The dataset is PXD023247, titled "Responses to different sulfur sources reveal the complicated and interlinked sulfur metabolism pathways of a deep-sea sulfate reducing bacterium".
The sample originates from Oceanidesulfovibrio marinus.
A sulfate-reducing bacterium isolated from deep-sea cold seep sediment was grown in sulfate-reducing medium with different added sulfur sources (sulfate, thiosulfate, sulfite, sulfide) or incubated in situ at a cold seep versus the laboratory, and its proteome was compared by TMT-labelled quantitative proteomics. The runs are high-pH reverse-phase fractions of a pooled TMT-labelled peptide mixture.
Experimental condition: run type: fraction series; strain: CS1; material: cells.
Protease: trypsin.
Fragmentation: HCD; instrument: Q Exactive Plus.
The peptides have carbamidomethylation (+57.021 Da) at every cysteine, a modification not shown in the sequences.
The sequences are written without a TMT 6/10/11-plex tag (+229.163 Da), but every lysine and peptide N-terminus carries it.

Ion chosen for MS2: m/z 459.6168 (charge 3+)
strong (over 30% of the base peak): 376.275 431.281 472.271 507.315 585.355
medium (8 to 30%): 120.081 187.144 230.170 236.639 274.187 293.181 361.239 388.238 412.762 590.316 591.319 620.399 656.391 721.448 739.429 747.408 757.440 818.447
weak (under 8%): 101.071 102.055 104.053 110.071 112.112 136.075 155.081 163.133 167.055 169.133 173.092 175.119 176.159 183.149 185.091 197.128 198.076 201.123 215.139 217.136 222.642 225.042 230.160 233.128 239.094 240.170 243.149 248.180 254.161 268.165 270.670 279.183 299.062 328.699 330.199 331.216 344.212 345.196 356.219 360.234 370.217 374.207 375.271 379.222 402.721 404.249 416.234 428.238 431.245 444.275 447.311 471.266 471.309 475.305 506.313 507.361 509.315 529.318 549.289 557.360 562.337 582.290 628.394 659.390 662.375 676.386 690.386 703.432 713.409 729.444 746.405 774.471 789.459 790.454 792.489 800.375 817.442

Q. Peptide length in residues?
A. Peptide length = 8 residues.

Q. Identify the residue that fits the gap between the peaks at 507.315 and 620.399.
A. The spacing of 113.084 matches leucine or isoleucine (L/I), whose residue mass is 113.084.

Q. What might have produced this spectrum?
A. NQLATIMK, 0.99

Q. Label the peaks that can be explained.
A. 101.07 -> immonium Q, 104.05 -> immonium M, 155.08 -> int. AT-H2O, 173.09 -> int. AT, 187.14 -> int. TI-CO, 197.13 -> int. TI-H2O, 215.14 -> int. TI, 230.17 -> intact tag, 254.16 -> y2(2+), 344.21 -> b1, 376.28 -> y1, 444.28 -> a2, 472.27 -> b2, 507.32 -> y2, 557.36 -> a3, 585.36 -> b3, 620.40 -> y3, 628.39 -> a4, 656.39 -> b4, 703.43 -> y4-H2O, 721.45 -> y4, 729.44 -> a5, 739.43 -> b5-H2O, 757.44 -> b5, 774.47 -> y5-H2O, 792.49 -> y5

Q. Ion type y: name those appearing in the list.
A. y1, y2, y3, y4 and y5.

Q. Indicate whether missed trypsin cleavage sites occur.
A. None.